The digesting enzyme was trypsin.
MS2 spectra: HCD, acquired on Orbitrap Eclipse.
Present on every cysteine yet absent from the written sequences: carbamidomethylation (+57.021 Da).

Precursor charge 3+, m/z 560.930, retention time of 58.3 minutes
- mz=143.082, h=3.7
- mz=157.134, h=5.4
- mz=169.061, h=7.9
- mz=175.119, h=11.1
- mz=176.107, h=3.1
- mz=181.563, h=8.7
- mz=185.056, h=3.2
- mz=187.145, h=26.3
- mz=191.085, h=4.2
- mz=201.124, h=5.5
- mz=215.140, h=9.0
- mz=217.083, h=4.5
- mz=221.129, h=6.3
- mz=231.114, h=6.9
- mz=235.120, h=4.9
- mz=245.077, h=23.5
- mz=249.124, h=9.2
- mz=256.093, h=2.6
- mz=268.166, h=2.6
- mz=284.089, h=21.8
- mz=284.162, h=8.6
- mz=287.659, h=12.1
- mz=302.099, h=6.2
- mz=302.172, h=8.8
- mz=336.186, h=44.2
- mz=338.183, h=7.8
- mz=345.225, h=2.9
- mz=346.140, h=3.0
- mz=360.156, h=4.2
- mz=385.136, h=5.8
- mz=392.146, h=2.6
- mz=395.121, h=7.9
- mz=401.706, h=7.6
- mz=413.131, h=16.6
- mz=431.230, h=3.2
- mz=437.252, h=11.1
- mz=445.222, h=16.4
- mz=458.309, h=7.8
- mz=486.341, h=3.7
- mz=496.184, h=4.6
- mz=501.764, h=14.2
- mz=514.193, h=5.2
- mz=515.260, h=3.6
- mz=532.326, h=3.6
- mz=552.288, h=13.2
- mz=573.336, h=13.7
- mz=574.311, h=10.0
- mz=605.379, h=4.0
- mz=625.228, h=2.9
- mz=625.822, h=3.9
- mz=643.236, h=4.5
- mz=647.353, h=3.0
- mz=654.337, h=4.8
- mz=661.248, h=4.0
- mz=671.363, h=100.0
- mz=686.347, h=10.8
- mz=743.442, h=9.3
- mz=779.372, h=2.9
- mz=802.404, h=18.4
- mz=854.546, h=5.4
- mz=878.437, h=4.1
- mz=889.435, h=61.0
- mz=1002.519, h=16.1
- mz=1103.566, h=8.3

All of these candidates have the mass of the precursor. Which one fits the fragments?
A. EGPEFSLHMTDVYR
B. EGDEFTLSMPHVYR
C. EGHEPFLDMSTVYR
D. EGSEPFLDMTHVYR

B

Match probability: 0.99
Matched peaks: {"y(5)": 671.363, "y(7)": 889.435, "y(5)^2": 336.186, "internal TL-28": 187.145, "internal DE": 245.077, "b(3)-18": 284.089, "y(6)": 802.404, "b(4)-18": 413.131, "y(7)^2": 445.222, "y(8)": 1002.519, "y(8)^2": 501.764, "y(9)^2": 552.288, "y(4)^2": 287.659, "y(1)": 175.119, "y(3)": 437.252, "y(4)": 574.311, "internal FT": 249.124, "internal TL": 215.140, "internal TLS": 302.172, "internal TLS-18": 284.162, "y(9)": 1103.566, "b(2)-18": 169.061, "y(2)": 338.183, "y(6)^2": 401.706, "internal FT-18": 231.114, "internal FT-28": 221.129, "b(3)": 302.099, "internal LS": 201.124, "internal PH": 235.120, "y(5)-17": 654.337, "internal DE-28": 217.083, "b(6)-18": 661.248, "y(10)^2": 625.822, "internal DEF": 392.146}